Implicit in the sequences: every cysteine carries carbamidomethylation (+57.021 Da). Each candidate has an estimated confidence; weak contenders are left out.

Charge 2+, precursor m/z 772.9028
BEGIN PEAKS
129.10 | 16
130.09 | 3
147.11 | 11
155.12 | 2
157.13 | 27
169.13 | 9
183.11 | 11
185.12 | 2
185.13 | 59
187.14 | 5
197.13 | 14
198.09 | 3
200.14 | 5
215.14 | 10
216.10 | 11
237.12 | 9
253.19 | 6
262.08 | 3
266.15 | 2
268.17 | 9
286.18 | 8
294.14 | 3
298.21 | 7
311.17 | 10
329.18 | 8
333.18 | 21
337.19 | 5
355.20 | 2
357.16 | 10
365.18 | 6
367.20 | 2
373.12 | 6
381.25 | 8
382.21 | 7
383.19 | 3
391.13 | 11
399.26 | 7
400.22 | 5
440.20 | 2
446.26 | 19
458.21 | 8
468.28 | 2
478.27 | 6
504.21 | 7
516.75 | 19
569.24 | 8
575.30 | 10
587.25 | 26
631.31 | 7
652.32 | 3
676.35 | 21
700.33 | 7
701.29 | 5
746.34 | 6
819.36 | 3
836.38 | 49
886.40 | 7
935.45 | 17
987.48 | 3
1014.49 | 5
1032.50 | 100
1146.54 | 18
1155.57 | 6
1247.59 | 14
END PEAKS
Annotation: y1+ +K at 147.11, y3+ +GE at 333.18, y4+ +I at 446.26, y5+ +E at 575.30, y6+ +T at 676.35, y7+ +C at 836.38, y8+ +V at 935.45, y9+ +P at 1032.50, y9++ at 516.75, y10+ +N at 1146.54, y11+ +T at 1247.59, b2+ +IA at 185.13, b3+ +L at 298.21, b4+ +T at 399.26, y1-H2O+ at 129.10, y1-NH3+ at 130.09, y7-NH3+ at 819.36, y9-H2O+ at 1014.49, b4-H2O+ at 381.25, a2+ at 157.13, internal PV-CO at 169.13, internal LT-CO at 187.14, internal PV at 197.13, internal TN-H2O at 198.09, internal LT at 215.14, internal TN at 216.10, internal CT at 262.08, internal ALT-H2O at 268.17, internal ALT at 286.18, internal NPV at 311.17, internal LTN at 329.18, internal PVC at 357.16, internal CTE-H2O at 373.12, internal CTE at 391.13, internal ALTN at 400.22, internal PVCT at 458.21, internal CTEI at 504.21, internal PVCTE at 587.25, internal PVCTEI at 700.33
Proposed peptides:
#1 IALTNPVCTEIGEK	0.99
Molecular formula: C66H113N17O23S
Mass error: -0.4 ppm
Measured neutral mass: 1543.791 Da
Residues the ladder does not order: I1-A2, G12-E13

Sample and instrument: Digest: trypsin. Run on Orbitrap Fusion.